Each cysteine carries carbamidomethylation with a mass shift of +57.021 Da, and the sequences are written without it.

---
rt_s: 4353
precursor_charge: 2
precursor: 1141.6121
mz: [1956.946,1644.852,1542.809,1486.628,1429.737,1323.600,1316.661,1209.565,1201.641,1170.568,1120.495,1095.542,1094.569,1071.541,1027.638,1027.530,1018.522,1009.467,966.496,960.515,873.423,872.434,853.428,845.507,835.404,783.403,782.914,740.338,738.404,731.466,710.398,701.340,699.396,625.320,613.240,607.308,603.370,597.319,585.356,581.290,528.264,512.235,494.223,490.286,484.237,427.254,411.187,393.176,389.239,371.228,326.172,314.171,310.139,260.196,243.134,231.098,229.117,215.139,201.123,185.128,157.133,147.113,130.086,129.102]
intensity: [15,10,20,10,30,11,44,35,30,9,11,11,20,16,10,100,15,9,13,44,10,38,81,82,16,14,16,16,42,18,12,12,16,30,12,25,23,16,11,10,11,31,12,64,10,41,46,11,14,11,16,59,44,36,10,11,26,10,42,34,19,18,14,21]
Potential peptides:
#1 DLPPDTTLLDLQN(+0.98)NKITEIK	0.90
#2 DLPPDTTLLDLQ(+0.98)NNKITEIK	0.05
Too few site-determining ions to place the modification firmly.
Mods: deamidation on N13; Error: +1.9 ppm; Explained intensity: 42%; Backbone bonds with an ion: 11 of 19; Measured neutral mass: 2281.210 Da
Interpreted peaks (top candidate):
m/z 129.102: y1-18
m/z 130.086: y1-17
m/z 147.113: y1
m/z 201.123: a2
m/z 229.117: b2
m/z 260.196: y2
m/z 310.139: int(PPD)
m/z 326.172: b3
m/z 371.228: y3-18
m/z 389.239: y3
m/z 411.187: int(PPDT)
m/z 490.286: y4
m/z 512.235: int(PPDTT)
m/z 528.264: int(PDTTL)
m/z 585.356: y5-18
m/z 603.370: y5
m/z 625.320: int(PPDTTL)
m/z 731.466: y6
m/z 740.338: b7
m/z 845.507: y7
m/z 853.428: b8

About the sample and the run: Taxonomy: Homo sapiens. Conditions of this sample: clinical group: histologically normal; time: adult; material: ovary; extract: basic reversed-phase peptide fractionation; method: basic reversed-phase fractionation, LTQ Orbitrap Elite; fraction: 08. Proteins were subjected to digestion with trypsin. The spectra were recorded with HCD fragmentation.